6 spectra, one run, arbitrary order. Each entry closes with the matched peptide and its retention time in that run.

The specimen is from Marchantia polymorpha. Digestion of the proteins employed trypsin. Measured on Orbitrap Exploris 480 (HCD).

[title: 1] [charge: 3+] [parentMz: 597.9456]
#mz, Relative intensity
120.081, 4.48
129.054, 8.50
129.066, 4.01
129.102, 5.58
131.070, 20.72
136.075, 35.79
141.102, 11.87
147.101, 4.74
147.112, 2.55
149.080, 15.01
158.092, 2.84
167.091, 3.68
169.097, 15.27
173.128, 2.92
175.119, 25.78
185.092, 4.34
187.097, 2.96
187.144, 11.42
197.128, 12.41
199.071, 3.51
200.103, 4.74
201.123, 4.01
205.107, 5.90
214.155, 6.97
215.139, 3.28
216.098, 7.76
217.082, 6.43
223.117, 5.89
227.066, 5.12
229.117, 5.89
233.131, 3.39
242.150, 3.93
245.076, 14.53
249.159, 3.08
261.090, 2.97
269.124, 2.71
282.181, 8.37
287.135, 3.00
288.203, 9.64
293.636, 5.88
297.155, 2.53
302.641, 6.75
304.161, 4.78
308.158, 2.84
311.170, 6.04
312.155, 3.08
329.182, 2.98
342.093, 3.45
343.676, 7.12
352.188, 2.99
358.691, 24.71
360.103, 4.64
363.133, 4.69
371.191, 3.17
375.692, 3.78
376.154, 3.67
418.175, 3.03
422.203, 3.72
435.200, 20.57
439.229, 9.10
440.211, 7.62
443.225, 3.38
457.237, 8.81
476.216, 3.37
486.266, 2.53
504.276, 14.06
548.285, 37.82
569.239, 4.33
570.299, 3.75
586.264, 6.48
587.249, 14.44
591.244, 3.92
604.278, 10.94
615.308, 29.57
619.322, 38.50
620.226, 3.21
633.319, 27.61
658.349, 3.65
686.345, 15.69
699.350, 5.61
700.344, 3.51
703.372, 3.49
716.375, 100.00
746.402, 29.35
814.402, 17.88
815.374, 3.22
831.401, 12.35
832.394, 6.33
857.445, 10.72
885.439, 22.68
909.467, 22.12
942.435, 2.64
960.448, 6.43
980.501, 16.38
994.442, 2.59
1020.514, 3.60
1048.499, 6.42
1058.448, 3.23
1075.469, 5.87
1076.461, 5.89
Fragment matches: 716.375 y6+; 619.322 y5+; 548.285 y4+; 175.119 y1+; 358.691 y6++; 435.200 y3+; 169.097 int PA; 245.076 int DE; 587.249 b5-NH3+; 831.401 y7+; 141.102 int PA-CO; 604.278 b5+; 439.229 b4-H2O+; 457.237 b4+; 282.181 int PAL; 216.098 int SQ; 440.211 b4-NH3+; 214.155 a2+; 586.264 b5-H2O+; 217.082 int DE-CO; 960.448 y8+; 832.394 b7+; 311.170 b3-H2O+; 229.117 int LD; 1076.461 b9+; 1075.469 y9+; 699.350 b6-H2O+; 227.066 int DE-H2O; 304.161 y2+; 363.133 int SQM(ox); 360.103 int DED; 201.123 int LS; 242.150 b2+; 376.154 int M(ox)LD; 342.093 int DED-H2O; 476.216 int LSQM(ox); 1058.448 b9-H2O+; 312.155 b3-NH3+; 418.175 y3-NH3+; 287.135 y2-NH3+; 329.182 b3+; 261.090 int ME; 173.128 int LS-CO; 158.092 y1-NH3+; 942.435 y8-H2O+
Hits:
1) QLSQM(ox)LDEDPALMER	99%
Probably co-isolated: RVETEAQAYLESEIR, 3+, precursor 598.64. Ions: 288.203 y2+; 486.266 b4+; 504.276 y4+; 615.308 b5+; 633.319 y5+; 686.345 b6+; 746.402 y6+; 814.402 b7+; 885.439 b8+; 909.467 y7+; 980.501 y8+; 1048.499 b9+
Elution time: 75.8 minutes

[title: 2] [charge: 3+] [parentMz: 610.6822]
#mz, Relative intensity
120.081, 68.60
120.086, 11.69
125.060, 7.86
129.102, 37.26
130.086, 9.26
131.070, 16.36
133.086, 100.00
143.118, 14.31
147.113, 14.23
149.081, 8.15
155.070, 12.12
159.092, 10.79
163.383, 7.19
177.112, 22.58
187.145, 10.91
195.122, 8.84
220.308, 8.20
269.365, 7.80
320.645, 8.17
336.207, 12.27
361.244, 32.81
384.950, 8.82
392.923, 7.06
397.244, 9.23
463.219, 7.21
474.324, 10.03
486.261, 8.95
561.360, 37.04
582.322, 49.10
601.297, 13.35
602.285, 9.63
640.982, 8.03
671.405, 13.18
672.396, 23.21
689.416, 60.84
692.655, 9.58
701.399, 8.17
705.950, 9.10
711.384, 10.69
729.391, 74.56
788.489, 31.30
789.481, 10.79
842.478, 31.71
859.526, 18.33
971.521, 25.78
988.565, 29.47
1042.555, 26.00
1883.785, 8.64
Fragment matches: 729.391 b6+; 120.081 immonium F; 689.416 y6+; 582.322 b5+; 129.102 y1-H2O+; 561.360 y5+; 361.244 y3+; 842.478 b7+; 788.489 y7+; 988.565 y9+; 1042.555 b9+; 971.521 b8+; 672.396 y6-NH3+; 859.526 y8+; 147.113 y1+; 601.297 int PLNEF; 671.405 y6-H2O+; 336.207 y6-H2O++; 711.384 b6-H2O+; 474.324 y4+; 130.086 y1-NH3+; 486.261 b8++; 701.399 a6+
Hits:
1) KPLNEFIEAVQSLTLK	99%
Elution time: 121.6 minutes

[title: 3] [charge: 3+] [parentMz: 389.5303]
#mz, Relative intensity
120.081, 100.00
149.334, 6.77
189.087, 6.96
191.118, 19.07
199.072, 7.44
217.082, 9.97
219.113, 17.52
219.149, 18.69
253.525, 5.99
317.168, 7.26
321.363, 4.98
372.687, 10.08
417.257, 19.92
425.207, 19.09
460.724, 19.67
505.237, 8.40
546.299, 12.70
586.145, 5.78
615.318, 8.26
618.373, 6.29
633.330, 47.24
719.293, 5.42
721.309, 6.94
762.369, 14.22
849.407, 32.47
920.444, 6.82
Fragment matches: 120.081 immonium F; 633.330 y6+; 849.407 y8+; 417.257 y4+; 460.724 y9++; 425.207 y8++; 191.118 int FA-CO; 219.149 a2+; 219.113 int FA; 762.369 y7+; 546.299 y5+; 372.687 y7-H2O++; 217.082 int SE; 615.318 y6-H2O+; 199.072 int SE-H2O; 317.168 y6++; 189.087 int SE-CO; 920.444 y9+
Hits:
1) VFASESEGGRK	99%
Elution time: 19.4 minutes

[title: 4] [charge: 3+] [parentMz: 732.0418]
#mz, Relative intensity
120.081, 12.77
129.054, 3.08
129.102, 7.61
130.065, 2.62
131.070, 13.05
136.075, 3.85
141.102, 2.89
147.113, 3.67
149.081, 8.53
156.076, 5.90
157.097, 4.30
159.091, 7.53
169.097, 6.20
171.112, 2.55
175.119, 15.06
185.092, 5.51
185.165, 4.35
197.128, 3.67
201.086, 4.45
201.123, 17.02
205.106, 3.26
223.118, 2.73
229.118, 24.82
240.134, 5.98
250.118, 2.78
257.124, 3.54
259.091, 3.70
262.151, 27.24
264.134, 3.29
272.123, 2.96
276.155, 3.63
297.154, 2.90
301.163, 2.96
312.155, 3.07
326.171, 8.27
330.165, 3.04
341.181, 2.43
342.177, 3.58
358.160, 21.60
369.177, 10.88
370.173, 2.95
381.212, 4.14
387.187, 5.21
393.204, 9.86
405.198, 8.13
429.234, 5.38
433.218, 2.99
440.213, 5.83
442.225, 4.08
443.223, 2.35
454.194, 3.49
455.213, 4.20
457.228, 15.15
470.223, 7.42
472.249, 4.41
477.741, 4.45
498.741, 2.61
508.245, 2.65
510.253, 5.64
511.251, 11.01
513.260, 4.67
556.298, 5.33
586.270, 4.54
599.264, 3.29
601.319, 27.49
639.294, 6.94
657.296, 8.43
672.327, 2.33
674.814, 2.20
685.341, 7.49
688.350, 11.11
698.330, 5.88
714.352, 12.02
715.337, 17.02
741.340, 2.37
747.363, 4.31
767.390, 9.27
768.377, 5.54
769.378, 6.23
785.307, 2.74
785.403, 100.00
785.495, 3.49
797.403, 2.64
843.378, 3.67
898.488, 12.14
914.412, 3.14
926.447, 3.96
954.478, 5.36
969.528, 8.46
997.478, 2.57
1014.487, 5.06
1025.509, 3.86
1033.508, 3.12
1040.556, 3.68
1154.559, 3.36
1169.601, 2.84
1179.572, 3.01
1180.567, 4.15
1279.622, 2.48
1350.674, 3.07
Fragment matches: 785.403 y7+; 601.319 y5+; 229.118 b2+; 358.160 b3+; 201.123 a2+; 457.228 b4+; 898.488 y8+; 688.350 y6+; 511.251 int PAAEAA; 369.177 int PAAE; 393.204 y7++; 767.390 y7-H2O+; 969.528 y9+; 326.171 int PVE; 405.198 y3+; 129.102 y1-H2O+; 685.341 b6+; 639.294 int PSPVEE; 169.097 int PA; 240.134 int PAA; 440.213 int PAAEA; 510.253 int PSPVE; 768.377 b7-H2O+; 185.092 int PS; 429.234 a4+; 954.478 b9+; 556.298 b5+; 387.187 y3-H2O+; 201.086 int AE; 157.097 int PS-CO; 455.213 int PVEE; 381.212 int PSPV; 1025.509 b10+; 259.091 int EE; 1040.556 y10+; 197.128 int PV; 147.113 y1+; 276.155 y2+; 1154.559 b11+; 330.165 a3+; 301.163 y5++; 272.123 int AAE; 141.102 int PA-CO; 1169.601 y11+; 341.181 int TPAA
Hits:
1) VEEVVETPAAEAAIPSPVEEK	99%
Elution time: 81.9 minutes

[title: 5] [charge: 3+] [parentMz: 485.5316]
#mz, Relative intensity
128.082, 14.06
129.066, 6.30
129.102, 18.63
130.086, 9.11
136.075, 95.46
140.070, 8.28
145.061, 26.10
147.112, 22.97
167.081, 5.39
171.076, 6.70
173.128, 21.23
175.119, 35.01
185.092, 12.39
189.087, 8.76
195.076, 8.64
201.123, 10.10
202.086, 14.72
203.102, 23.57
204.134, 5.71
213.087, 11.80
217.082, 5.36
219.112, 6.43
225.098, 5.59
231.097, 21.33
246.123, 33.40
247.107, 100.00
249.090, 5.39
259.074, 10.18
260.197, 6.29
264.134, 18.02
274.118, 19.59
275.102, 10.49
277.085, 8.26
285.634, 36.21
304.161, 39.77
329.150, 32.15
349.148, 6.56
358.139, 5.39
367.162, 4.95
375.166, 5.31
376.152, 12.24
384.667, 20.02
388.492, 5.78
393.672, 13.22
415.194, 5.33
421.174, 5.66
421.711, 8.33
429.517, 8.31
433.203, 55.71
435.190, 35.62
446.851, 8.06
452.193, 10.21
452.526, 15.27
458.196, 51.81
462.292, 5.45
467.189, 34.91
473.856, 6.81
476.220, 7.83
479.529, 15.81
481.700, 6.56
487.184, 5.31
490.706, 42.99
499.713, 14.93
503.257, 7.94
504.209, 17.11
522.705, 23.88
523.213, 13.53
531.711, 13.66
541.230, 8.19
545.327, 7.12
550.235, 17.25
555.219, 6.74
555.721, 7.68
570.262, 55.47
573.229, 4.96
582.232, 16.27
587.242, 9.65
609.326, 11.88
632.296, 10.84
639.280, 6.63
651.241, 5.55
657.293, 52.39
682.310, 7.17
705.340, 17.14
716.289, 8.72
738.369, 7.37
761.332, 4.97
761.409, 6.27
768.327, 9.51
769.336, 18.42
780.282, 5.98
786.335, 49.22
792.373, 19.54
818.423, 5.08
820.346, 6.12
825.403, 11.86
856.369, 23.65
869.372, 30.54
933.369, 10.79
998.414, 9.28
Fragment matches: 136.075 immonium Y; 433.203 y3+; 570.262 y4+; 657.293 y5+; 786.335 y6+; 304.161 y2+; 285.634 y4++; 435.190 y7-CH4SO++; 175.119 y1+; 467.189 y7++; 329.150 y5++; 869.372 y7-CH4SO+; 522.705 y8-H2O++; 203.102 int TE-CO; 231.097 int TE; 384.667 y6-H2O++; 274.118 b2-H2O+; 264.134 a2+; 550.235 y9-CH4SO++; 504.209 b4-H2O+; 582.232 y9++; 479.529 prec-H2O+++; 499.713 y8-CH4SO++; 531.711 y8++; 393.672 y6++; 376.152 b3-NH3+; 213.087 int TE-H2O; 933.369 y7+; 275.102 b2-NH3+; 259.074 int EM(ox)-H2O; 768.327 y6-H2O+; 998.414 y8-CH4SO+; 189.087 int ES-CO; 277.085 int EM(ox); 639.280 y5-H2O+; 780.282 b6-H2O+; 388.492 y9+++; 225.098 int SH; 651.241 b5-H2O+; 249.090 int EM(ox)-CO; 217.082 int ES; 415.194 y3-H2O+; 375.166 b3-H2O+; 573.229 y9-H2O++
Hits:
1) QYTEM(ox)ESHEER	99%
Elution time: 17.7 minutes

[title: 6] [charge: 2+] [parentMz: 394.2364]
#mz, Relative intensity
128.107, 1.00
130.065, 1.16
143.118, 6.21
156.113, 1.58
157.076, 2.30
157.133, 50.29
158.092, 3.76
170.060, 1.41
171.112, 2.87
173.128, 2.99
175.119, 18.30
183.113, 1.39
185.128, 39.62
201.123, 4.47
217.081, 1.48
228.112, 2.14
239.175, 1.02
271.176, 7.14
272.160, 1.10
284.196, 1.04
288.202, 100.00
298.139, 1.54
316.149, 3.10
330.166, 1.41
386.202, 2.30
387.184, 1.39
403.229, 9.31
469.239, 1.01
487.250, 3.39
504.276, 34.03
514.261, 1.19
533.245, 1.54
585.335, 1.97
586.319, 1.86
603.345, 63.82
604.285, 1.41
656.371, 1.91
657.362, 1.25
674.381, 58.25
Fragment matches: 288.202 y2+; 603.345 y5+; 674.381 y6+; 157.133 a2+; 185.128 b2+; 504.276 y4+; 175.119 y1+; 403.229 y3+; 271.176 y2-NH3+; 143.118 int AV-CO; 201.123 int VT; 158.092 y1-NH3+; 487.250 y4-NH3+; 316.149 int VTD; 173.128 int VT-CO; 171.112 int AV; 386.202 y3-NH3+; 585.335 y5-H2O+; 656.371 y6-H2O+; 586.319 y5-NH3+; 298.139 int VTD-H2O; 217.081 int TD; 330.166 int TDL; 387.184 int AVTD; 183.113 int VT-H2O; 657.362 y6-NH3+; 272.160 int AVT; 284.196 b3+
Hits:
1) LAVTDLR	99%
Elution time: 55.3 minutes